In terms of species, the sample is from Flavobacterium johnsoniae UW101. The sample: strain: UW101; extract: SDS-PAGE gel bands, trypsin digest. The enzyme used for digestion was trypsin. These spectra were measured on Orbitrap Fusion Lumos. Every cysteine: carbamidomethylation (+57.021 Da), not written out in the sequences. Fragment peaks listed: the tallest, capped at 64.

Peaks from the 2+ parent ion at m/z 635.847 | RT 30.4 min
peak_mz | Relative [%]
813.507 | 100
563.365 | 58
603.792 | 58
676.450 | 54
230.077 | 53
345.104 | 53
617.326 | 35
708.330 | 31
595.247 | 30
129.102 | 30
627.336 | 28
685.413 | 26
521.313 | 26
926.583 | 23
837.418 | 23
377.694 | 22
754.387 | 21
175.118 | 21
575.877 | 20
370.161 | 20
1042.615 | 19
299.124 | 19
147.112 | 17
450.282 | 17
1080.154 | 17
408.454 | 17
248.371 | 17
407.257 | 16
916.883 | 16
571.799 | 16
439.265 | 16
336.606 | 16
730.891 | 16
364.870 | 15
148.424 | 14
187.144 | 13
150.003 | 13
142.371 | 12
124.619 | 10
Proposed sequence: NDDIHLLFRK
Estimated probability: 99%
Lower-ranked matches: none found
Mods: none
Calculated monoisotopic mass: 1269.6830 Da
Cleavages seen: 7 of 9
Source protein: Transcriptional regulator (Fjoh_1848, A5FIU0)
Residues: 188-197
Protein's organism: Flavobacterium johnsoniae
Annotated peaks: 129.102 is y1-H2O, 147.112 is y1, 230.077 is b2, 345.104 is b3, 407.257 is y6++, 450.282 is y3, 521.313 is y8++, 563.365 is y4, 595.247 is b5, 627.336 is precursor-NH3++, 676.450 is y5, 708.330 is b6, 813.507 is y6, 926.583 is y7